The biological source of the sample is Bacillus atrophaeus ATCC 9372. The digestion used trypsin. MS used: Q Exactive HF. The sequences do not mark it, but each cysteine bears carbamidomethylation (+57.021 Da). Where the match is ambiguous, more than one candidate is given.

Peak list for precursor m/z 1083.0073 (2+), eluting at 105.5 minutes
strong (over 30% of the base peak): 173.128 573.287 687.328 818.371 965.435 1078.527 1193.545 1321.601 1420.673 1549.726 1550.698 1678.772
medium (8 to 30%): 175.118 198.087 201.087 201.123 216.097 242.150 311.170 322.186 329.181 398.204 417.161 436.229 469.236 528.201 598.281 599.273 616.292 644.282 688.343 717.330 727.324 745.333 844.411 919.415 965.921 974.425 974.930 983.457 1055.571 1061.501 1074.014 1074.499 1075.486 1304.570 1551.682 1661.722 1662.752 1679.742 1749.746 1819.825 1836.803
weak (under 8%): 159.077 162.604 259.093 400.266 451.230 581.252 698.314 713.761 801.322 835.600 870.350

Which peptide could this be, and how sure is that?
SIQSAEEVQDLFMNHNFR (0.99)

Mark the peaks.
internal-SA at 159.077; a2 at 173.128; y1 at 175.118; internal-QS-18 at 198.087; internal-AE at 201.087; b2 at 201.123; internal-QS at 216.097; internal-IQ at 242.150; internal-EE at 259.093; b3-18 at 311.170; y2 at 322.186; b3 at 329.181; b4-18 at 398.204; internal-SAEE at 417.161; y3 at 436.229; b5-18 at 469.236; y4 at 573.287; b6-18 at 598.281; b6 at 616.292; y5 at 687.328; b7-18 at 727.324; b7 at 745.333; y6 at 818.371; b8 at 844.411; y7 at 965.435; y16-17^2 at 974.425; y16-17^2+i at 974.930; y8-17 at 1061.501; p-17^2 at 1074.499; y8 at 1078.527; y9 at 1193.545; y10-17 at 1304.570; y10 at 1321.601; y11 at 1420.673; y12 at 1549.726; y13-17 at 1661.722; y13 at 1678.772

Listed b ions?
b2, b3, b6, b7 and b8.

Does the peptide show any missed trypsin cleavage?
It has none.